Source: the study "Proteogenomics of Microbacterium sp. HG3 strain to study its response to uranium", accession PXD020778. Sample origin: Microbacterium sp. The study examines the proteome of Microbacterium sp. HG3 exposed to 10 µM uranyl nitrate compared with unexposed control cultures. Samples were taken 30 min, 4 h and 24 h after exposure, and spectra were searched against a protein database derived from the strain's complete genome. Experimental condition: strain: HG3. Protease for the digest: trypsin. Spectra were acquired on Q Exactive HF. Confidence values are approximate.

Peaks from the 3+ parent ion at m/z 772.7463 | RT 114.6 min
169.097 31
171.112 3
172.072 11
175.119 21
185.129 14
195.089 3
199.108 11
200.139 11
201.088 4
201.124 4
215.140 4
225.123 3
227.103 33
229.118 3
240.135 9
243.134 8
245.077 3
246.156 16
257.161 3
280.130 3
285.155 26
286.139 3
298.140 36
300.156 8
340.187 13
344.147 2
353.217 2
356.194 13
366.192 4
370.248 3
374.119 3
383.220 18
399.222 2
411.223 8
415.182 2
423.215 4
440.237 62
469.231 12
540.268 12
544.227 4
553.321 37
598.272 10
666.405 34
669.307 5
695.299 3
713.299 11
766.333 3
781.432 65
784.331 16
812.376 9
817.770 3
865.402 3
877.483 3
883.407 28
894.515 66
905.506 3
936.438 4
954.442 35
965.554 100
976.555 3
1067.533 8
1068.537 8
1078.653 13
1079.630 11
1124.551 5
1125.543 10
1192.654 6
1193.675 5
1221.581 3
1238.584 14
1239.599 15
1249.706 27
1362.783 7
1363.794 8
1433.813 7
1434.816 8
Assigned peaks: 175.119: y1+; 246.156: y2+; 383.220: y3+; 440.237: y4+; 553.321: y5+; 666.405: y6+; 781.432: y7+; 894.515: y8+; 965.554: y9+; 1249.706: y12+; 1362.783: y13+; 1433.813: y14+; 169.097: b2+; 298.140: b3+; 411.223: b4+; 540.268: b5+; 669.307: b6+; 784.331: b7+; 883.407: b8+; 954.442: b9+; 1067.533: b10+; 1124.551: b11+; 1238.584: b12+; 366.192: y3-NH3+; 423.215: y4-NH3+; 877.483: y8-NH3+; 280.130: b3-H2O+; 766.333: b7-H2O+; 865.402: b8-H2O+; 936.438: b9-H2O+; 171.112: internal VA; 172.072: internal GN; 185.129: internal AL; 195.089: internal GH; 199.108: internal PE-CO; 201.124: internal LD-CO; 215.140: internal EL-CO; 225.123: internal EL-H2O; 227.103: internal PE; 229.118: internal LD; 243.134: internal EL; 245.077: internal ED; 285.155: internal LGN; 286.139: internal DVA; 300.156: internal ALD; 340.187: internal PEL; 344.147: internal EDV; 356.194: internal ALGN; 374.119: internal EED; 399.222: internal DVAL; 415.182: internal EDVA; 469.231: internal PELE; 598.272: internal PELEE; 713.299: internal PELEED; 1068.537: b10+ iso1; 1363.794: y13+ iso1; 1434.816: y14+ iso1
Peptide call: APELEEDVALGNIALDLLGHAR
Match probability: 95%
Also possible: none
Monoisotopic mass: 2315.2121 Da | Mass error: +2.1 ppm | Bond coverage: 20 of 21 | Precursor neutral mass: 2315.217 Da | Order not fixed by the main ion series: A1-P2